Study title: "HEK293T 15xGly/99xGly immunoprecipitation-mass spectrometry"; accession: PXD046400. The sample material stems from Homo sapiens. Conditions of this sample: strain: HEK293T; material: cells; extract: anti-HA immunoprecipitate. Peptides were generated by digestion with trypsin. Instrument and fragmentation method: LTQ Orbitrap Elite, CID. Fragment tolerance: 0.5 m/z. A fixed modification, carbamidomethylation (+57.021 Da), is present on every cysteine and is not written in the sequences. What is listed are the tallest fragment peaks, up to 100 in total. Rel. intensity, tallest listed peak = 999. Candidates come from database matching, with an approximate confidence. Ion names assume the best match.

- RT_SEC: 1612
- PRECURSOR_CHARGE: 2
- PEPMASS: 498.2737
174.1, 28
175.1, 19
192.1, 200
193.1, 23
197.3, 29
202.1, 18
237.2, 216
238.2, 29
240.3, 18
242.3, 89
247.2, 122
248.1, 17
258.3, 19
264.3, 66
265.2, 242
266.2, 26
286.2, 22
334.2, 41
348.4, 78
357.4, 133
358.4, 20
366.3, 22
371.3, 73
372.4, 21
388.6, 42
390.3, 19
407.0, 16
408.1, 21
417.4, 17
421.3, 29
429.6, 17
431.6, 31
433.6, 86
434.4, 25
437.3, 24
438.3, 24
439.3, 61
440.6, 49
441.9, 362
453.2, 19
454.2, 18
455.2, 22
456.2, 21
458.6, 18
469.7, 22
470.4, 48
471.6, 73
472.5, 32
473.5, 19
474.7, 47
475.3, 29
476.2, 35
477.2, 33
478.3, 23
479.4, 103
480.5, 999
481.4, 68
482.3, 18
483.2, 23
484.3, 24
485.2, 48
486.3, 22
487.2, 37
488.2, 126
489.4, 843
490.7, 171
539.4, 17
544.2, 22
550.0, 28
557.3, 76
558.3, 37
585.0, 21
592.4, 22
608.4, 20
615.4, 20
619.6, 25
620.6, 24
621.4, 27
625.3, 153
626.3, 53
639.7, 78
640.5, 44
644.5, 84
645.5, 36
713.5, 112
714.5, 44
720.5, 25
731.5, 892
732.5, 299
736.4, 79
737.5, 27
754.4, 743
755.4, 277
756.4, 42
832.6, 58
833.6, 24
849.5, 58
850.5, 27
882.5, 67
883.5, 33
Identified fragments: y6 754.4; b2 +KL 242.3; b3 +D 357.4; y5-H2O 621.4; precursor-H2O^2 489.4; b3 iso1 358.4; y6 iso1 755.4
Best candidate: KLDDTYIK - more likely than not, 75%; or IQEFFRR - less likely, 5%
Measured neutral mass: 994.533 Da